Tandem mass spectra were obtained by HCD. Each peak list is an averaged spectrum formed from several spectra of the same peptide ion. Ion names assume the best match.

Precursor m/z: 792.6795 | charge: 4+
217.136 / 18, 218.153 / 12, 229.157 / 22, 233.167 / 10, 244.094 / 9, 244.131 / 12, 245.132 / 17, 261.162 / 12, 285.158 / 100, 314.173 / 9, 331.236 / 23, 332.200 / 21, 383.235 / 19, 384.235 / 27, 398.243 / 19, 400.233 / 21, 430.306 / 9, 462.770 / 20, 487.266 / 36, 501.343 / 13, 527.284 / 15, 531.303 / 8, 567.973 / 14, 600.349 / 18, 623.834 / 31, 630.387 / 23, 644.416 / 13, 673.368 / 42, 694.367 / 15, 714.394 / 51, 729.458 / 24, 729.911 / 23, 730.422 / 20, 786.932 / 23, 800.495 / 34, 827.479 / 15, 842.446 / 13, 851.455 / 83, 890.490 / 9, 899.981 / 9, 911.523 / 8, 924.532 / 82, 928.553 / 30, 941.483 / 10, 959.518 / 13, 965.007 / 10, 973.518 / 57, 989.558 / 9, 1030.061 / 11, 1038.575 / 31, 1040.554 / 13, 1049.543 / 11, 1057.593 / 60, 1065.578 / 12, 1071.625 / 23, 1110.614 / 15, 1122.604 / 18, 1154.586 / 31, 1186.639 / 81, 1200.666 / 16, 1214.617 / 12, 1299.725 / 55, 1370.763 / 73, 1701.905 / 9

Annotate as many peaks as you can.
217.136 -> int(PF-CO), 233.167 -> int(FI-CO), 244.094 -> int(NE), 245.132 -> int(PF), 261.162 -> int(FI), 332.200 -> int(FIA), 400.233 -> y3, 462.770 -> y8(2+), 487.266 -> y4, 567.973 -> b15(3+), 600.349 -> y5, 623.834 -> b11(2+), 673.368 -> b12(2+), 694.367 -> b6, 714.394 -> y6, 729.911 -> b13(2+), 730.422 -> b13(2+) 13C, 786.932 -> b14(2+), 827.479 -> y7, 842.446 -> b15-H2O(2+), 851.455 -> b15(2+), 890.490 -> b8, 899.981 -> b16(2+), 924.532 -> y8, 965.007 -> b17-NH3(2+), 973.518 -> b17(2+), 989.558 -> b9, 1030.061 -> b18(2+), 1038.575 -> y9, 1065.578 -> b19(2+), 1122.604 -> b20(2+), 1701.905 -> b15

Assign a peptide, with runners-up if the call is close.
- ITEGRHPVVEQVLNEPFIANPLNLSPQR - 99%

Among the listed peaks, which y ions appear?
y3, y4, y5, y6, y7, y8 and y9.

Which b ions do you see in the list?
b6, b8, b9, b11, b12, b13, b14, b15, b16, b17, b18, b19 and b20.